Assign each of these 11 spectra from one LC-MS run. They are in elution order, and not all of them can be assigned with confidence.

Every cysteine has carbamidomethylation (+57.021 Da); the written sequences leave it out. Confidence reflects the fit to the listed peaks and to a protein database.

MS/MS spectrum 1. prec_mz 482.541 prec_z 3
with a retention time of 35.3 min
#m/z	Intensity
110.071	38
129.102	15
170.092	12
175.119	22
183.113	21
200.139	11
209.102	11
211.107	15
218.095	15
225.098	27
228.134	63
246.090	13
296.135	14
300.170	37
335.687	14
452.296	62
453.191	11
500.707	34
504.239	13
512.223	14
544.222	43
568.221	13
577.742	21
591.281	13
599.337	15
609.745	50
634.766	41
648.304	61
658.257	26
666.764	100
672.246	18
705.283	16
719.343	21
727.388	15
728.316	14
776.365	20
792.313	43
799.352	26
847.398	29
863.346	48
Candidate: INMSHASHDM[Oxidation]MR
Estimated confidence: 50%
Alternatives: INMSHASHDMM[Oxidation]R 45%
Fragment matches (top candidate): 110.07 is H immonium | 175.12 is y1+ | 200.14 is a2+ | 209.10 is internal HA | 211.11 is b2-NH3+ | 218.10 is internal NM-CO | 225.10 is internal SH | 228.13 is b2+ | 246.09 is internal NM | 296.14 is internal SHA | 453.19 is y3+ | 500.71 is y8++ | 512.22 is y9-CH4SO++ | 544.22 is y9++ | 568.22 is y4+ | 577.74 is y10-CH4SO++ | 609.75 is y10++ | 634.77 is y11-CH4SO++ | 658.26 is y11-NH3++ | 666.76 is y11++ | 705.28 is y5+ | 728.32 is y6-CH4SO+ | 792.31 is y6+ | 799.35 is y7-CH4SO+ | 863.35 is y7+
Apparently also in the isolation window: RVPVM[Oxidation]AGAGSNNTR, 3+, precursor 482.58. Ions: 452.30 is b4+ | 591.28 is y5+ | 648.30 is y6+ | 719.34 is y7+ | 727.39 is b7+ | 776.37 is y8+ | 847.40 is y9+

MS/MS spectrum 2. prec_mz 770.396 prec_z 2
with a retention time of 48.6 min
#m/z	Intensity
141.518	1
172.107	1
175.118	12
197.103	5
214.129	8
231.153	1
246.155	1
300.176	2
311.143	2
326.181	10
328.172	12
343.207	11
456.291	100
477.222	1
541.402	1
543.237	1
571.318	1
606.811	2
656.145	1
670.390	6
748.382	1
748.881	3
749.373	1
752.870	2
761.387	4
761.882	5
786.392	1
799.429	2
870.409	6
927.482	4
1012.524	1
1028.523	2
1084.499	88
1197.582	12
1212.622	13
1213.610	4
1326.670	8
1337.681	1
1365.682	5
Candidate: GRNPSTGAEVDIPAR
Estimated confidence: 99%
Alternatives: none
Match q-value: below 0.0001
Order not fixed by the main ion series: G1-R2, P4-S5, G7-A8
Fragment matches: 175.12 is y1+ | 197.10 is b2-NH3+ | 214.13 is b2+ | 246.16 is y2+ | 300.18 is a3+ | 311.14 is b3-NH3+ | 326.18 is y3-NH3+ | 328.17 is b3+ | 343.21 is y3+ | 456.29 is y4+ | 543.24 is internal PSTGAE | 571.32 is y5+ | 606.81 is y12++ | 670.39 is y6+ | 761.39 is precursor-H2O++ | 761.88 is precursor-NH3++ | 799.43 is y7+ | 870.41 is b9+ | 927.48 is y9+ | 1028.52 is y10+ | 1084.50 is b11+ | 1197.58 is b12+ | 1212.62 is y12+ | 1326.67 is y13+ | 1337.68 is a14+ | 1365.68 is b14+

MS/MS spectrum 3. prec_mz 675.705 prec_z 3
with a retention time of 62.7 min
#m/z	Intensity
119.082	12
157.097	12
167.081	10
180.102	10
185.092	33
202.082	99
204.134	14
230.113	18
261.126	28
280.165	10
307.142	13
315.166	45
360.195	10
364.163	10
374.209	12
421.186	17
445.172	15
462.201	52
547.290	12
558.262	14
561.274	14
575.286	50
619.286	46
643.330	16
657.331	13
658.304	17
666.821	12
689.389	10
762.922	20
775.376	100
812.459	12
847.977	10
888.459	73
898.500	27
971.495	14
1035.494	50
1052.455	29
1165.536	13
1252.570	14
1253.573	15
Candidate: TQTAVFHGVGSRPVVSINR
Estimated confidence: 90%
Alternatives: none
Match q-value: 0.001
Order not fixed by the main ion series: T1-Q2, H7-R19
Fragment matches: 230.11 is b2+ | 689.39 is y13++ | 762.92 is y14++ | 812.46 is y15++ | 847.98 is y16++ | 898.50 is y17++
Apparently also in the isolation window: SNIM[Oxidation]LVGPTGCGK, 2+, precursor 675.32. Ions: 202.08 is b2+ | 204.13 is y2+ | 315.17 is b3+ | 364.16 is y3+ | 421.19 is y4+ | 462.20 is b4+ | 575.29 is b5+ | 619.29 is y6+ | 775.38 is y8+ | 888.46 is y9+ | 1035.49 is y10+

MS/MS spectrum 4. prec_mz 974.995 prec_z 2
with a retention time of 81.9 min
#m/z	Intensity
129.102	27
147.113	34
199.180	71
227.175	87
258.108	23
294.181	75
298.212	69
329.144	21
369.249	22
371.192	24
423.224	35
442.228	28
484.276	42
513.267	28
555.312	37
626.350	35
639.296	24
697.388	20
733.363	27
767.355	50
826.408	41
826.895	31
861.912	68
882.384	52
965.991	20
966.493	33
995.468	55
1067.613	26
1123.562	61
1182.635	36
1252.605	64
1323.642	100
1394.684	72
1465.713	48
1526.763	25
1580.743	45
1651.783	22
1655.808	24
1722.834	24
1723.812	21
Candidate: LLAADAAAEKLDQTDEFK
Estimated confidence: 99%
Alternatives: none
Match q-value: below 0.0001
Order not fixed by the main ion series: T14-D15
Fragment matches: 129.10 is y1-H2O+ | 147.11 is y1+ | 199.18 is a2+ | 227.18 is b2+ | 258.11 is internal AAD | 294.18 is y2+ | 298.21 is b3+ | 329.14 is internal AADA | 369.25 is b4+ | 371.19 is internal LAAD | 423.22 is y3+ | 484.28 is b5+ | 555.31 is b6+ | 626.35 is b7+ | 639.30 is y5+ | 697.39 is b8+ | 733.36 is y13++ | 767.36 is y6+ | 861.91 is y16++ | 882.38 is y7+ | 965.99 is precursor-H2O++ | 966.49 is precursor-H2O++ isotope | 995.47 is y8+ | 1067.61 is b11+ | 1123.56 is y9+ | 1182.64 is b12+ | 1252.61 is y10+ | 1323.64 is y11+ | 1394.68 is y12+ | 1465.71 is y13+ | 1526.76 is b15+ | 1580.74 is y14+ | 1651.78 is y15+ | 1655.81 is b16+

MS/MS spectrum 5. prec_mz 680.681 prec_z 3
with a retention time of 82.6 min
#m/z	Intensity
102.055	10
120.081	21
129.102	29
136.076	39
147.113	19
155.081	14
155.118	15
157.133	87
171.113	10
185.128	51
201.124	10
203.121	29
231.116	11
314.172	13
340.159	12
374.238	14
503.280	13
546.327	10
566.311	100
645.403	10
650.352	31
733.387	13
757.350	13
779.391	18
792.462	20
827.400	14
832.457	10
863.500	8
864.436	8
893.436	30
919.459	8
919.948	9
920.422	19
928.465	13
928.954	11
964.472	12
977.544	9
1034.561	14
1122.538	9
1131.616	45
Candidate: ALEYLKEAGTANEFEGAVK
Estimated confidence: 99%
Alternatives: none
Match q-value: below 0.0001
Order not fixed by the main ion series: A1-L2, Y4-A8, G9-T10, G16-V18
Fragment matches: 102.06 is E immonium | 120.08 is F immonium | 129.10 is y1-H2O+ | 136.08 is Y immonium | 147.11 is y1+ | 157.13 is a2+ | 171.11 is internal AV | 185.13 is b2+ | 314.17 is b3+ | 374.24 is y4+ | 503.28 is y5+ | 650.35 is y6+ | 779.39 is y7+ | 893.44 is y8+ | 919.46 is y17-H2O++ | 919.95 is y17-NH3++ | 928.47 is y17++ | 964.47 is y9+ | 1122.54 is y11+
Apparently also in the isolation window: VMPGNAFVAVAGTK, 2+, precursor 681.37. Ions: 231.12 is b2+ | 546.33 is y6+ | 792.46 is y8+ | 863.50 is y9+ | 977.54 is y10+ | 1034.56 is y11+ | 1131.62 is y12+

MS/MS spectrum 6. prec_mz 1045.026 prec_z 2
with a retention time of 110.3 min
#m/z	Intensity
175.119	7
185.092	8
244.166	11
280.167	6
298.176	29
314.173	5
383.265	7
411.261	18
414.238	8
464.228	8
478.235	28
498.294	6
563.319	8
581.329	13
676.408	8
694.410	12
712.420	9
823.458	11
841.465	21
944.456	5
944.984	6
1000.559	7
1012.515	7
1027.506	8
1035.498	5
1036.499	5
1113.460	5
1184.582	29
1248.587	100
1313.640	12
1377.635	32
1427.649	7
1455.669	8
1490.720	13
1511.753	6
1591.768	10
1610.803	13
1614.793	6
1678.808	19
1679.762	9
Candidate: SPLLSTLEPATESAIDAAM[Oxidation]R
Estimated confidence: 90%
Alternatives: none
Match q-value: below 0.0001
Order not fixed by the main ion series: S1-P2, P9-D16, A17-M19
Fragment matches: 175.12 is y1+ | 185.09 is b2+ | 280.17 is b3-H2O+ | 298.18 is b3+ | 383.27 is a4+ | 411.26 is b4+ | 464.23 is y4+ | 498.29 is b5+ | 581.33 is b6-H2O+ | 694.41 is b7-H2O+ | 712.42 is b7+ | 823.46 is b8-H2O+ | 841.47 is b8+ | 1248.59 is y12+ | 1313.64 is y13-CH4SO+ | 1377.64 is y13+ | 1490.72 is y14+ | 1591.77 is y15+ | 1614.79 is y16-CH4SO+ | 1678.81 is y16+

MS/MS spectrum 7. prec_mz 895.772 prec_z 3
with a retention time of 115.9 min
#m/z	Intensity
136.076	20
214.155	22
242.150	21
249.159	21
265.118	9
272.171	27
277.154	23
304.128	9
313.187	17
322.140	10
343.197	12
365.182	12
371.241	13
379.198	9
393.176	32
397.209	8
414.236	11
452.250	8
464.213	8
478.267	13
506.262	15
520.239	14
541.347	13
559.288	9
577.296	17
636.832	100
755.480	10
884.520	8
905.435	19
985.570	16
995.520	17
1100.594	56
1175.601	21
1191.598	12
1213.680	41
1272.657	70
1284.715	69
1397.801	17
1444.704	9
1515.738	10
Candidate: QLATLDYAPTFQM[Oxidation]GHPIAFDFASK
Estimated confidence: 90%
Alternatives: none
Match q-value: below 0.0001
Order not fixed by the main ion series: Q1-L2, L5-A8, P9-H15, P16-D20, F21-K24
Fragment matches: 136.08 is Y immonium | 214.16 is a2+ | 242.15 is b2+ | 313.19 is b3+ | 397.21 is b4-NH3+ | 414.24 is b4+ | 452.25 is y4+ | 905.44 is y16++ | 995.52 is y9+
Apparently also in the isolation window: YTGAIAIDTETLGLVPR, 2+, precursor 895.49. Ions: 265.12 is b2+ | 272.17 is y2+ | 322.14 is b3+ | 371.24 is y3+ | 393.18 is b4+ | 506.26 is b5+ | 541.35 is y5+ | 577.30 is b6+ | 755.48 is y7+ | 884.52 is y8+ | 985.57 is y9+ | 1100.59 is y10+ | 1213.68 is y11+ | 1284.72 is y12+ | 1397.80 is y13+

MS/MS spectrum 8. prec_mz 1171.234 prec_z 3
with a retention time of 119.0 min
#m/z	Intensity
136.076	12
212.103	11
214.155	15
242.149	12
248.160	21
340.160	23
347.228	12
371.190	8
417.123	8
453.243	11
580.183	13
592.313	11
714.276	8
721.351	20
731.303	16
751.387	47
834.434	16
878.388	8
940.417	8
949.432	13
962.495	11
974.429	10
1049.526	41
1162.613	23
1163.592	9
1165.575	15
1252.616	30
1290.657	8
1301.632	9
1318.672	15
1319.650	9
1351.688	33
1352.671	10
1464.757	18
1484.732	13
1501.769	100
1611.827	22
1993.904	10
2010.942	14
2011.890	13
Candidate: QLEAAGYKTDLQYADDDIPNQLSQIENMVTK
Estimated confidence: 90%
Alternatives: none
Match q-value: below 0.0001
Order not fixed by the main ion series: Q1-L2, A4-T9, D10-Q12, Y13-D17, P19-N20, S23-Q24, N27-M28, T30-K31
Fragment matches: 136.08 is Y immonium | 212.10 is internal PN | 214.16 is a2+ | 242.15 is b2+ | 248.16 is y2+ | 340.16 is internal PNQ | 347.23 is y3+ | 371.19 is b3+ | 417.12 is internal ADDD | 453.24 is internal IPNQ | 592.31 is y5+ | 721.35 is y6+ | 751.39 is y13++ | 834.43 is y7+ | 940.42 is b17-H2O++ | 949.43 is b17++ | 962.50 is b9+ | 1049.53 is y9+ | 1162.61 is y10+ | 1290.66 is y11+ | 1301.63 is b12-NH3+ | 1318.67 is b12+ | 1484.73 is y13-NH3+ | 1501.77 is y13+ | 1993.90 is b18-NH3+ | 2010.94 is b18+

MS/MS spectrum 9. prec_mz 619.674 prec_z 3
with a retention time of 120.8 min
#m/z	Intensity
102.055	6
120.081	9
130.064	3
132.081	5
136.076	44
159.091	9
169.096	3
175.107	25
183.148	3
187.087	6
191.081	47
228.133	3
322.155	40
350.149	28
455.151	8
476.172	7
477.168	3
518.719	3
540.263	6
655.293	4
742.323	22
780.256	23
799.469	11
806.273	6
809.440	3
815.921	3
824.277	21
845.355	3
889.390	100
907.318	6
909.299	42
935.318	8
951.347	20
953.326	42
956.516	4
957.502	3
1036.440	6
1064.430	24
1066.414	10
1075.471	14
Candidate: VGFLDLTPSQPTVDVLR
Estimated confidence: 60%
Alternatives: none
Fragment matches: 120.08 is F immonium | 799.47 is y7+

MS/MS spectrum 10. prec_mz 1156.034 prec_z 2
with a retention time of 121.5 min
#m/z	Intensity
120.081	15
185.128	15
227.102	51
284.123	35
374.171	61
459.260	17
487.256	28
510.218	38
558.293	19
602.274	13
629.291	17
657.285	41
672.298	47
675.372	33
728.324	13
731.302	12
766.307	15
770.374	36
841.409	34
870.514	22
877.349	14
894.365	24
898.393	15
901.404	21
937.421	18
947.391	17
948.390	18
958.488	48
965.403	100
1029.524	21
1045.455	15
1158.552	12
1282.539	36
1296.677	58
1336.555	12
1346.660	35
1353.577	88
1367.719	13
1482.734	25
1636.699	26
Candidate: AQGPTM[Oxidation]EYAPGYAPADPEFIAV
Estimated confidence: 90%
Alternatives: none
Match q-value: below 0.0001
Order not fixed by the main ion series: A1-E7, P10-Y12, P14-D16, P17-V22
Fragment matches: 120.08 is F immonium | 185.13 is internal IA | 227.10 is internal PE | 284.12 is internal PAD | 374.17 is internal PEF | 487.26 is internal PEFI | 510.22 is internal PADPE | 558.29 is internal PEFIA | 657.29 is internal PADPEF | 675.37 is y6+ | 731.30 is b7+ | 894.37 is b8+ | 901.40 is b9-CH4SO+ | 947.39 is b9-H2O+ | 948.39 is b9-H2O+ isotope | 958.49 is y9+ | 965.40 is b9+ | 1029.52 is y10+ | 1282.54 is b12+ | 1336.56 is b13-NH3+ | 1346.66 is y13+ | 1353.58 is b13+ | 1636.70 is b16+

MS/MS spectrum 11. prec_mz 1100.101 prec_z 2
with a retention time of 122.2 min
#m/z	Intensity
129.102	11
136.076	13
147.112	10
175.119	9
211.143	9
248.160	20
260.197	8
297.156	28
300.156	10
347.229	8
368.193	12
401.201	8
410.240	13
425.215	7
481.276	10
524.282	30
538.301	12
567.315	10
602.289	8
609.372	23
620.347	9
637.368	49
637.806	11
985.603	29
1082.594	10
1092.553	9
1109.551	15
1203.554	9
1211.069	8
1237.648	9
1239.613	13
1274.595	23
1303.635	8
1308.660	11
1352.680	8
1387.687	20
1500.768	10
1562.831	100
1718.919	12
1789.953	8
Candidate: LPAQAGVPIIFLTTESDADLK
Estimated confidence: 99%
Alternatives: none
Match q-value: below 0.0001
Order not fixed by the main ion series: L1-P2, A3-Q4, P8-I9, L12-D19
Fragment matches: 129.10 is y1-H2O+ | 147.11 is y1+ | 211.14 is b2+ | 260.20 is y2+ | 297.16 is internal PAQ | 300.16 is internal ADL | 368.19 is internal PAQA | 410.24 is b4+ | 425.22 is internal PAQAG | 481.28 is b5+ | 524.28 is internal PAQAGV | 538.30 is b6+ | 609.37 is a7+ | 620.35 is b7-NH3+ | 637.37 is b7+ | 1092.55 is y10+ | 1239.61 is y11+ | 1352.68 is y12+ | 1562.83 is y14+ | 1718.92 is y16+ | 1789.95 is y17+

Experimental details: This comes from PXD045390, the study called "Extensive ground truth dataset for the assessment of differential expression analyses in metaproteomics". Digestion was done with trypsin. MS/MS on Orbitrap Exploris 480, fragmentation by HCD.